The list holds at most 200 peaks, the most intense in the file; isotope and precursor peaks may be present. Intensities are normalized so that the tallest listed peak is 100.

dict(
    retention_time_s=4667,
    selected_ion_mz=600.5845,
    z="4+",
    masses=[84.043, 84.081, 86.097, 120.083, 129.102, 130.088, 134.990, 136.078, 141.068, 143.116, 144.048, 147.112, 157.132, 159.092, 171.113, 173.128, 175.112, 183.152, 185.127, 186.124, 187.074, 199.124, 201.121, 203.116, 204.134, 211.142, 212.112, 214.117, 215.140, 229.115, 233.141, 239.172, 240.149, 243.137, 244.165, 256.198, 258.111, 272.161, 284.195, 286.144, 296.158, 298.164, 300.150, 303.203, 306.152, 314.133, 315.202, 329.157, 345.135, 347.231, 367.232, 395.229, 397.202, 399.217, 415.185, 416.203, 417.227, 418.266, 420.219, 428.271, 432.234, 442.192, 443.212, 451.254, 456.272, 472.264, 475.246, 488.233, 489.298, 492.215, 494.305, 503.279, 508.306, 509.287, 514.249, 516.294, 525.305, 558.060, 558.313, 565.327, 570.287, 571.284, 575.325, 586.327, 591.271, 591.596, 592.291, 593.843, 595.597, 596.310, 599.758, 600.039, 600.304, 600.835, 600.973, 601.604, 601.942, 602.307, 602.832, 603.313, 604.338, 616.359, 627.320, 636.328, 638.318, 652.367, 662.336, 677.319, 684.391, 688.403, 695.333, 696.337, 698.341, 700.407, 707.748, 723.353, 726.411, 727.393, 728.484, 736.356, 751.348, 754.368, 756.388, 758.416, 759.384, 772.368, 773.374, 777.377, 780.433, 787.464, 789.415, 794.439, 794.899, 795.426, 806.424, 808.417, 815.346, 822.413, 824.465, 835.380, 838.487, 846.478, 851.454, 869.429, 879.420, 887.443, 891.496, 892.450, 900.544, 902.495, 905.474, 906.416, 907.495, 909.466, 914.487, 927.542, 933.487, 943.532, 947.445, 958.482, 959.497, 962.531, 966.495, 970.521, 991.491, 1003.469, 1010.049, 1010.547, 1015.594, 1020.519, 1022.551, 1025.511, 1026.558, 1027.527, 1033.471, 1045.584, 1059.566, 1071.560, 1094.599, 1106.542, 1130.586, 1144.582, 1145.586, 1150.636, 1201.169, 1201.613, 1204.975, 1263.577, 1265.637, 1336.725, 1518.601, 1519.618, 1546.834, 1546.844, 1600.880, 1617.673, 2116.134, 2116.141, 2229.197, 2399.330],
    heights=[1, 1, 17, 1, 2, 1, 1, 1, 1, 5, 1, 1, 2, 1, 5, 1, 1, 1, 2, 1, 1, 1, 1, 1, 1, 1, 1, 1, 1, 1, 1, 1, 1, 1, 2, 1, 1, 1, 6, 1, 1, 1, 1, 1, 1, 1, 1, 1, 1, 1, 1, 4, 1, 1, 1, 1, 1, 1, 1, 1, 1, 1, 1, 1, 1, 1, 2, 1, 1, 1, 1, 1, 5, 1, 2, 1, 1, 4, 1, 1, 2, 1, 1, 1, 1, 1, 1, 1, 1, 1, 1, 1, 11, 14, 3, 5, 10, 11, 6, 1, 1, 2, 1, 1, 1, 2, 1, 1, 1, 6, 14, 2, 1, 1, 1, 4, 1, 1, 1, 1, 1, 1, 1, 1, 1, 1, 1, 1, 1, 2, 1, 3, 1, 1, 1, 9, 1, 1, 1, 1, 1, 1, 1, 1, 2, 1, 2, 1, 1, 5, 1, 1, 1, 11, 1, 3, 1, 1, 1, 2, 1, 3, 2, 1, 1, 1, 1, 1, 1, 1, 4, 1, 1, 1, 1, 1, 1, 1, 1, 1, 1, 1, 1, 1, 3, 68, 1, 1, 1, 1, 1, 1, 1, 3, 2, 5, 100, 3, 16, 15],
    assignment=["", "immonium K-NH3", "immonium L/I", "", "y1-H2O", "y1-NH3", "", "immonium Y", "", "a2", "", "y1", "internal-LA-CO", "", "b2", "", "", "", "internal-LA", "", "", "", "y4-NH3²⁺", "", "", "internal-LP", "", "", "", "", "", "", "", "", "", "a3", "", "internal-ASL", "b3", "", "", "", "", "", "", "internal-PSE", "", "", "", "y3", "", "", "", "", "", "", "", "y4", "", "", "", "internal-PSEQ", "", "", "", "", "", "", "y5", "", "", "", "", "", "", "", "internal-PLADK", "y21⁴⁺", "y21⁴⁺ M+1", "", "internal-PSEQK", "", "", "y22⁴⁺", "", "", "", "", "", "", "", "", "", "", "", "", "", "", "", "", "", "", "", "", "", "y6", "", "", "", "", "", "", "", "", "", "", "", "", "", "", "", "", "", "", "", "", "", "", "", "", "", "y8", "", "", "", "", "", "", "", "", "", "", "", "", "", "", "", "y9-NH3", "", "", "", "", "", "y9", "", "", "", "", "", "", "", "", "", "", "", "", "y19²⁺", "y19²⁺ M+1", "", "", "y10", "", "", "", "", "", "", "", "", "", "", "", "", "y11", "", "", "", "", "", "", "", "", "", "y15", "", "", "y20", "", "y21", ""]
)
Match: GLLPSEQKPLADKIDAAYAASLK
Conf.: fairly high, 90%
PTMs: none; Calculated monoisotopic mass: 2398.3108 Da; Error: -0.8 ppm; Bond coverage: 14 of 22; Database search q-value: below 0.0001; Neutral mass: 2398.309 Da; Residues whose order the peaks leave open: S5-K8, P9-D12, S21-L22

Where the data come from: This sample is of Pseudomonas fluorescens origin. Sample details: material: cells; medium: BHI broth; time: 24 h growth; extract: whole-cell lysate, tryptic digest. The protein sample was treated with trypsin for digestion. Spectra were acquired on TripleTOF 6600.